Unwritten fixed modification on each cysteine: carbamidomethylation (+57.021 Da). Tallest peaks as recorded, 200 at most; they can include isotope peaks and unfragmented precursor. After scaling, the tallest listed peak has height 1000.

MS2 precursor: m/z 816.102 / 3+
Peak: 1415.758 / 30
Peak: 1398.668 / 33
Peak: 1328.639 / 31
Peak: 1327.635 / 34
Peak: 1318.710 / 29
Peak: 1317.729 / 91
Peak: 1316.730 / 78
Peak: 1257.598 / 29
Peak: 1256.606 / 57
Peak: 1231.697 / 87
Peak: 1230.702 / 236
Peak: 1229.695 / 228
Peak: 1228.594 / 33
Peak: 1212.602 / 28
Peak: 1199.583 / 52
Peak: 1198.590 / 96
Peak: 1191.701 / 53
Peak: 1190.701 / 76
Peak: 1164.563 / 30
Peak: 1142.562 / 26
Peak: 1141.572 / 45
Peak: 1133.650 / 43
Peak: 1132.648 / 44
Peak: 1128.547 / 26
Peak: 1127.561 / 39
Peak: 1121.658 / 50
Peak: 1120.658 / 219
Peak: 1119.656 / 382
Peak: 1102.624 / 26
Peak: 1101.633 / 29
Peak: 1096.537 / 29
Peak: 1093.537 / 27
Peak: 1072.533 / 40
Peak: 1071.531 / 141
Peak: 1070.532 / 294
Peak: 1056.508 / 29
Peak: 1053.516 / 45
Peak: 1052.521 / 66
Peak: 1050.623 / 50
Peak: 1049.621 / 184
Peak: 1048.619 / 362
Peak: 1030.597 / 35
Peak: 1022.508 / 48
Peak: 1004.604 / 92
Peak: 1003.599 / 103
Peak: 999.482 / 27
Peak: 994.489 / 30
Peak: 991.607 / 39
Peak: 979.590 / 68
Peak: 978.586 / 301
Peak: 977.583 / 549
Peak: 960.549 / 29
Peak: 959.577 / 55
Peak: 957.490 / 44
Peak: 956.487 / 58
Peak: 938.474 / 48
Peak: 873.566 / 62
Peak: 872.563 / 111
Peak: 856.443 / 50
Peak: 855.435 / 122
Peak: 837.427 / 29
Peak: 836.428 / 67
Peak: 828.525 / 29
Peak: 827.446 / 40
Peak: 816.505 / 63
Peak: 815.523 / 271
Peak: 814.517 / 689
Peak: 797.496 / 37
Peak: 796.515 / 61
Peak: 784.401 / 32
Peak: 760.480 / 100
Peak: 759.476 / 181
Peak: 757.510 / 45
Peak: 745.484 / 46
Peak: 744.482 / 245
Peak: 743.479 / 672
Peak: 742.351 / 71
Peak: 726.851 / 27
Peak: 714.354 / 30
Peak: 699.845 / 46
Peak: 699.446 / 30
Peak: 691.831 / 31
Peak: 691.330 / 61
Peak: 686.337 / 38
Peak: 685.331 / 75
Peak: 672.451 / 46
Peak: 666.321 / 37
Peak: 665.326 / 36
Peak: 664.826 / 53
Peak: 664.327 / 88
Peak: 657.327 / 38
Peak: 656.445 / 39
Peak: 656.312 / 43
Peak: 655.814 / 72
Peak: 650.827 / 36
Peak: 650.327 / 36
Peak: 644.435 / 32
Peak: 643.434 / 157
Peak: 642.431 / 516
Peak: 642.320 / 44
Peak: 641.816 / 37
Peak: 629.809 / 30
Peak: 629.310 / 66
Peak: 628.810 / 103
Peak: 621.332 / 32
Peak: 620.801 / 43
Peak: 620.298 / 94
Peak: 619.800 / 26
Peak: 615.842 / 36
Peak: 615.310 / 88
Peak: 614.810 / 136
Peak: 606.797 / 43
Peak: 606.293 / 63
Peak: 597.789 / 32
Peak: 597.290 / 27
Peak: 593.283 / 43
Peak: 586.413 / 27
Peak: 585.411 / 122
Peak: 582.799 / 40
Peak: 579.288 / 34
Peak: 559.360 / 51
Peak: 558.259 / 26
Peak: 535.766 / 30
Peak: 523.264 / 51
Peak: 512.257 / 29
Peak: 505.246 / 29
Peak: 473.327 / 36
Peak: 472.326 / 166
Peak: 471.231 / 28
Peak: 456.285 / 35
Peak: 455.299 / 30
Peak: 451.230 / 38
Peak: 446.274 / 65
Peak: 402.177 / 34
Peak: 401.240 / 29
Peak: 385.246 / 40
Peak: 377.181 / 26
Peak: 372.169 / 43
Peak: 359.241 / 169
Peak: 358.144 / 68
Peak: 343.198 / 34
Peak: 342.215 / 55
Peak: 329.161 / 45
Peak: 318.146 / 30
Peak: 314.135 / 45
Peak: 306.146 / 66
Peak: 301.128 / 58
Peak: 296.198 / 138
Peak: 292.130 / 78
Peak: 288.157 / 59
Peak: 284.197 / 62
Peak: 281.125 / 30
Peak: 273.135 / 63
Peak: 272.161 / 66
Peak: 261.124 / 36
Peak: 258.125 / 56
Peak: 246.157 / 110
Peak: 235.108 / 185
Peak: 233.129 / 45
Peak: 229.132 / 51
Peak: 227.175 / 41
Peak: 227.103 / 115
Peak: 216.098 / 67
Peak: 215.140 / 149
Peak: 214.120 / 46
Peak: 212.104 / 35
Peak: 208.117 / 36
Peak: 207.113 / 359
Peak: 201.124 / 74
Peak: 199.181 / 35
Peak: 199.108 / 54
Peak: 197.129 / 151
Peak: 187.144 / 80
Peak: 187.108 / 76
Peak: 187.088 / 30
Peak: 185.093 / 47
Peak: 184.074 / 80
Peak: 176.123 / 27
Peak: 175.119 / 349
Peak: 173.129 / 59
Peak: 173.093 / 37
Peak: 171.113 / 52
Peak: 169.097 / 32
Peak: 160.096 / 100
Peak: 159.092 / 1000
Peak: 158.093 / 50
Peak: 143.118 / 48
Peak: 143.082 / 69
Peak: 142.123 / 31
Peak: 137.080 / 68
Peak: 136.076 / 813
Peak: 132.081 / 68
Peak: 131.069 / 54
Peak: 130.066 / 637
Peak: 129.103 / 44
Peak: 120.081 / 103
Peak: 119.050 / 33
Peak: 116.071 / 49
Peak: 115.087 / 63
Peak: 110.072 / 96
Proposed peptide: AYGIE(me)HGLTNWAAAYATGLLLAR [85%]; else something unlisted [15%]
Modified residues: methylation on E5; Molecular formula: C113H172N30O31; Intensity explained: 63%; Bond coverage: 18 of 22; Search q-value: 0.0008; Residues the ladder does not order: A1-Y2, I4-H6, Y15-A16
Peak labels: {"175.119": "y1", "246.157": "y2", "359.241": "y3", "472.326": "y4", "585.411": "y5", "642.431": "y6", "743.479": "y7", "977.583": "y9", "1048.619": "y10", "1119.656": "y11", "1190.701": "y12", "235.108": "b2", "292.130": "b3", "685.331": "b6", "742.351": "b7", "855.435": "b8", "956.487": "b9", "1070.532": "b10", "535.766": "b10^2", "1256.606": "b11", "628.810": "b11^2", "1327.635": "b12", "664.327": "b12^2", "699.845": "b13^2", "158.093": "y1-17", "229.132": "y2-17", "342.215": "y3-17", "455.299": "y4-17", "797.496": "y8-17", "959.577": "y9-18", "960.549": "y9-17", "938.474": "b9-18", "1052.521": "b10-18", "619.800": "b11-18^2", "620.298": "b11-17^2", "655.814": "b12-17^2", "691.330": "b13-17^2", "726.851": "b14-17^2", "207.113": "a2", "714.354": "a7", "827.446": "a8", "115.087": "int(AA-28)", "143.082": "int(AA)", "143.118": "int(GI-28)", "171.113": "int(GI)", "173.093": "int(AT)", "187.144": "int(LT-28)", "197.129": "int(LT-18)", "199.181": "int(LL-28)", "214.120": "int(AAA)", "215.140": "int(LT)", "216.098": "int(TN)", "227.175": "int(LL)", "258.125": "int(WA)", "272.161": "int(GLT)", "273.135": "int(NW-28)", "281.125": "int(E(me)H)", "284.197": "int(GLL)", "301.128": "int(NW)", "306.146": "int(AAY)", "329.161": "int(WAA)", "343.198": "int(ATGL)", "372.169": "int(NWA)", "377.181": "int(AAAY)", "385.246": "int(TGLL)", "402.177": "int(TNW)", "451.230": "int(GIE(me)H)", "110.072": "H immonium", "136.076": "Y immonium", "159.092": "W immonium", "137.080": "Y immonium 13C", "160.096": "W immonium 13C", "176.123": "y1 13C", "208.117": "a2 13C", "473.327": "y4 13C", "586.413": "y5 13C", "620.801": "b11-17^2 13C", "629.310": "b11^2 13C", "629.809": "b11^2 13C2", "643.434": "y6 13C", "644.435": "y6 13C2", "656.312": "b12-17^2 13C", "664.826": "b12^2 13C", "665.326": "b12^2 13C2", "686.337": "b6 13C", "691.831": "b13-17^2 13C", "744.482": "y7 13C", "745.484": "y7 13C2", "856.443": "b8 13C", "957.490": "b9 13C", "978.586": "y9 13C", "979.590": "y9 13C2", "1049.621": "y10 13C", "1050.623": "y10 13C2", "1053.516": "b10-18 13C", "1071.531": "b10 13C", "1072.533": "b10 13C2", "1120.658": "y11 13C", "1121.658": "y11 13C2", "1191.701": "y12 13C", "1328.639": "b12 13C"}

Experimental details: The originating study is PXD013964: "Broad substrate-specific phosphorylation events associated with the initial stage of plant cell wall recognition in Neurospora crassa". The sample analysed here came from Neurospora crassa. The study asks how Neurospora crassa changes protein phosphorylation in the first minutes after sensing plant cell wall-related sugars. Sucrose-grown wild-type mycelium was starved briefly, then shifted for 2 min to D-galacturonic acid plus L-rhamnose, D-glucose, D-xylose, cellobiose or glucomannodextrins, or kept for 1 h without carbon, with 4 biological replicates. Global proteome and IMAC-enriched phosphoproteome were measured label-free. The sample: strain: FGSC 2489; genotype: wild type; medium: Vogel's salts, pre-grown on 2% sucrose; treatment: cellobiose; dose: 0.5%; time: 2 minute. Digestion was done with trypsin. Analysis was carried out on Q Exactive.